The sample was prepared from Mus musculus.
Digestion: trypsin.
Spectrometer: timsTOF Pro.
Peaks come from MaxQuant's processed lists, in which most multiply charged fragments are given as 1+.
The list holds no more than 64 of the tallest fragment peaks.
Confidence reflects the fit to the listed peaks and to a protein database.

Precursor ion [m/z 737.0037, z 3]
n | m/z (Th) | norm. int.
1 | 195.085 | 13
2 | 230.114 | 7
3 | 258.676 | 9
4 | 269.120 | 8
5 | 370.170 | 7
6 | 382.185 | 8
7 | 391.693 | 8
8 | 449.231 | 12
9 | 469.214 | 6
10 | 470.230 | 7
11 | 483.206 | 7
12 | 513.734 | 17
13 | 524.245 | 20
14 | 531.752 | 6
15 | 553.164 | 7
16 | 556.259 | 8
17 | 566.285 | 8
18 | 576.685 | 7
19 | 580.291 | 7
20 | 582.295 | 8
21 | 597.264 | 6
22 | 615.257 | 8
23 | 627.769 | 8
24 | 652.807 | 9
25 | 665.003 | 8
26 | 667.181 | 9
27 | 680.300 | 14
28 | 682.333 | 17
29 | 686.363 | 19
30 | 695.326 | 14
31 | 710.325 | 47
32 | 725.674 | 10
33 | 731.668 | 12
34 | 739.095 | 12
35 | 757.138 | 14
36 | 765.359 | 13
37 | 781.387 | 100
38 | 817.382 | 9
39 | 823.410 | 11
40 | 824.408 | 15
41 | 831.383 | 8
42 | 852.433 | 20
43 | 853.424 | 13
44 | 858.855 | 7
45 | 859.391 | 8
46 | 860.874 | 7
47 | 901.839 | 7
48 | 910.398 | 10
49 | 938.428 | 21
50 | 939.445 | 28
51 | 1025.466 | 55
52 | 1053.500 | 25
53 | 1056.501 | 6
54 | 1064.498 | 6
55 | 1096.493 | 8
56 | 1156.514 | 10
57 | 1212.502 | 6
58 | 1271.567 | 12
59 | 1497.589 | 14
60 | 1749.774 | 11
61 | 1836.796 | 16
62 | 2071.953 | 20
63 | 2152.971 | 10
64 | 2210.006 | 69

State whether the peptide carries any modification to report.
The answer is no.

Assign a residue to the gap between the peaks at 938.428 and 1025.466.
Difference 87.038, in line with serine (S) (residue mass 87.032).

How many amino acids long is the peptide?
Residue count: 20.

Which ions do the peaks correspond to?
y7 (781.387); b9 (1025.466); b6 (710.325); y9 (939.445); y10 (1053.500); b8 (938.428); b5 (524.245); y19 (2071.953); y8 (852.433); a6 (682.333); b17 (1836.796); b2 (195.085); y12 (1271.567); b7 (823.410); b16 (1749.774); b17-17^2+ (910.398); b10 (1156.514); y12-17^2+ (627.769); y7-18^2+ (382.185); int. NSAP (370.170); y9^2+ (470.230)

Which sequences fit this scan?
HGTDLWIDSMNSAPSHSPEK
Certainty: confident, 99%